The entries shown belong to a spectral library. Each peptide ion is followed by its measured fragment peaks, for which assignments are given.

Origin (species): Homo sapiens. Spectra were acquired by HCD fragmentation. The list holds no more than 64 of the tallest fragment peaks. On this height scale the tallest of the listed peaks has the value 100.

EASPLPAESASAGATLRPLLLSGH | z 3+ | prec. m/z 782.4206
110.071 6 imm(H)
136.076 11
156.077 16 y1
173.092 6 a2
183.149 19
185.091 6
201.086 6 b2
211.144 8
213.098 8 y2
245.076 8
270.108 9 b3-H2O
280.164 5
298.139 9 int. PAE
300.130 13 y3
303.176 5
367.160 15 b4-H2O
380.145 8
385.170 6 b4
450.214 12
452.249 6
480.245 7 b5-H2O
517.258 18
581.253 34
611.002 6
616.670 38
630.338 21
654.367 6
656.316 15
656.815 15
664.294 7
664.791 7
694.337 44
696.336 6
706.837 5
707.328 6
715.721 5
720.837 22
729.405 16
736.438 6 y7
775.933 11 y16++
776.438 13 y16++ isotope
777.371 6 b8-H2O
793.405 32
819.396 11
840.454 14 y17++
842.487 5
875.974 10 y18++
906.489 8
915.491 12 y19-H2O++
924.502 100 y19++
932.483 16
981.033 6 y20++
1015.518 12
1029.581 13 y21++
1030.066 13
1033.531 11
1035.528 6
1234.729 10 y12
1235.716 7
1392.798 7 y14
1393.783 5
1440.682 10
1441.652 9
1550.875 5 y16
Confidence: confident

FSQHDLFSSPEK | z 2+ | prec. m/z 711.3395
101.071 39 imm(Q)
106.781 9
110.071 47 imm(H)
114.657 12
120.081 65 imm(F)
122.401 7
129.102 30 y1-H2O
130.087 10 y1-NH3
147.113 52 y1
175.119 9
178.086 8
199.108 13 int. PE-CO
199.218 8
207.114 16 a2
227.104 21 int. PE
253.095 16 int. HD
256.359 8
258.145 9 y2-H2O
317.261 9
317.378 8
336.304 8
373.209 100 y3
391.204 14
398.754 8
460.245 28 y4
462.975 9
472.233 15 a4
500.229 9 b4
516.242 9 b9-H2O++
530.258 60 y9++
547.277 17 y5
585.289 16 y10-H2O++
585.783 17 y10-NH3++
590.309 10
615.250 31 b5
637.803 49 y11++
638.318 16
647.400 15
664.350 10
687.327 9
694.348 21 y6
700.351 16
701.846 11
702.352 15
702.843 25
703.451 9
728.336 34 b6
761.877 9
763.145 16
788.129 8
795.393 9
807.421 34 y7
848.288 8
875.425 29
922.442 55 y8
962.466 14
1000.365 9
1031.490 17
1049.493 17
1059.513 63 y9
1060.547 19
1119.545 9
1133.283 9
1354.180 9
Confidence: confident

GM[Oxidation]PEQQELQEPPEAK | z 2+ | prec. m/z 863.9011
124.040 17
129.103 3 y1-H2O
130.087 2 y1-NH3
147.113 4 y1
188.038 10
199.108 8 int. PE-CO
205.064 10 b2
218.150 10 y2
227.103 18 int. PE
240.098 2 int. EQ-H2O
244.130 2
258.108 2 int. EQ
324.157 6 int. EPP
329.182 1 y3-H2O
347.190 1 y3
355.162 18 int. PEQ
367.161 1 b4-CH4SO
369.142 3
371.193 2 int. QEL
372.190 3
395.192 4 int. PPEA
413.202 7
431.160 3 b4
444.245 11 y4
482.228 1
483.221 10 int. PEQQ
495.218 1 b5-CH4SO
499.255 1 int. QQEL
523.285 8 y5-H2O
541.299 100 y5
559.221 3 b5
595.238 1
612.263 8 int. PEQQE
639.823 5 y11-H2O++
652.332 8 y6-H2O
670.342 12 y6
687.280 3 b6
725.347 7 int. PEQQEL
744.357 1
752.321 1 b7-CH4SO
752.868 5 y13-H2O++
753.363 11 y13-NH3++
761.873 49 y13++
781.377 5 y7-NH3
798.405 8 y7
831.903 3 p-CH4SO++
846.412 4
853.409 5
911.483 12 y8
929.406 2 b8
964.435 1
965.424 1
982.448 15
1040.526 12 y9
1122.511 3 b10-CH4SO
1151.560 5 y10-NH3
1168.591 9 y10
1186.514 4 b10
1279.620 5 y11-NH3
1296.648 7 y11
1305.615 1
1425.695 2 y12
1522.742 11 y13
1524.729 1
Confidence: confident

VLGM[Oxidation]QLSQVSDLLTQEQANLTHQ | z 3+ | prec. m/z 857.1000
110.071 26 imm(H)
114.066 99
116.070 29
120.080 37
121.027 27
126.054 36
130.049 15 y1-NH3
138.054 35
147.076 15 y1
156.076 16
162.111 65
167.033 28
168.064 11
178.051 26
179.032 11
185.164 29 a2
186.075 26
186.105 31
187.107 50
197.043 37
204.086 51
213.159 12 b2
215.102 27
225.646 11
230.092 13
230.113 32
239.113 30
256.080 11
274.091 100
284.134 77 y2
287.138 33
292.102 15
385.179 57 y3
418.131 61
436.143 11
486.763 14
498.265 33 y4
505.294 36
508.314 12
545.273 11 b5
557.325 38
587.793 11
612.312 37 y5
613.325 11
639.225 27
658.249 13
658.359 39 b6
683.349 65 y6
756.898 14
792.405 13
794.376 41 y7-NH3
811.403 40 y7
873.449 37 b8
940.442 59 y8
972.517 36 b9
1046.061 27
1046.558 43
1051.487 29 y9-NH3
1068.514 11 y9
1169.557 54 y10
1174.572 69 b11
1282.635 13 y11
1287.655 11 b12
1583.807 12
Confidence: confident

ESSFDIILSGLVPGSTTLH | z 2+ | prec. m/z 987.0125
110.071 4 imm(H)
120.081 9 imm(F)
156.076 11 y1
201.123 3 int. LS
207.113 5 int. SF-CO
221.091 3
224.102 3 int. PGS-H2O
229.118 2 int. DI
235.107 3 int. SF
242.113 3 int. PGS
243.133 4
263.101 4 int. FD
269.161 4 y2
307.140 4
325.148 5
342.202 3 int. DII
343.160 3 int. PGST
350.134 10 int. SFD
351.202 3
370.209 5 y3
387.167 3
405.175 3
408.186 5
415.160 2
419.155 4
426.196 7
433.170 4 b4-H2O
437.165 5 int. SSFD
444.208 3 int. PGSTT
445.208 5
463.217 3 int. SFDI
471.253 4 y4
503.262 3
504.250 2
514.227 3
521.269 7
529.300 5
530.188 4
532.235 4
539.280 13
548.197 14 b5-H2O
550.253 3
557.291 14 int. PGSTTL
566.208 3 b5
575.302 5
615.302 3 y6
633.290 3
634.272 6
643.271 4
661.279 9 b6-H2O
676.341 3
679.295 4 b6
694.351 9 y7-H2O
712.360 100 y7
747.358 3
774.363 5 b7-H2O
792.378 4 b7
811.430 12 y8
812.424 4
981.535 10 y10
1050.538 2
1068.566 13 y11
1181.648 12 y12
1294.731 5 y13
Confidence: confident

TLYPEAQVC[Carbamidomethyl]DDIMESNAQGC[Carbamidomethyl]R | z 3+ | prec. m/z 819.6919
101.071 20 imm(Q)
104.052 47 imm(M)
120.081 20
129.102 18
136.076 87 imm(Y)
187.144 87 a2
200.102 17 int. AQ
201.123 49 int. DI-CO
215.139 84 b2
227.103 24 int. PE
229.117 16 int. DI
249.161 12
261.091 16 int. ME
286.141 18
298.140 18 int. PEA
351.549 11
378.202 23 b3
385.208 57
391.093 35 int. C[Carbamidomethyl]DD
392.173 37 y3
426.201 21 int. PEAQ
456.281 11
484.281 19
503.422 12
520.231 40 y4
525.270 26
578.291 16
591.264 43 y5
688.343 18
705.304 41 y6
706.328 23
714.611 16
785.397 13 b7-H2O
792.338 78 y7
793.356 27
803.405 20 b7
811.390 14
902.477 31 b8
915.347 57
916.367 27
921.381 96 y8
979.511 13
1000.455 12
1028.437 17
1031.957 11
1034.450 12
1035.424 22
1040.450 22 y18++
1052.420 100 y9
1053.452 32
1078.450 23
1154.563 89
1156.593 14
1230.588 11
1254.668 22
1292.589 22
1324.170 12
1367.177 12
1382.674 17
1395.607 20
1405.434 11
1555.650 20
1654.700 19
1996.407 12
Confidence: confident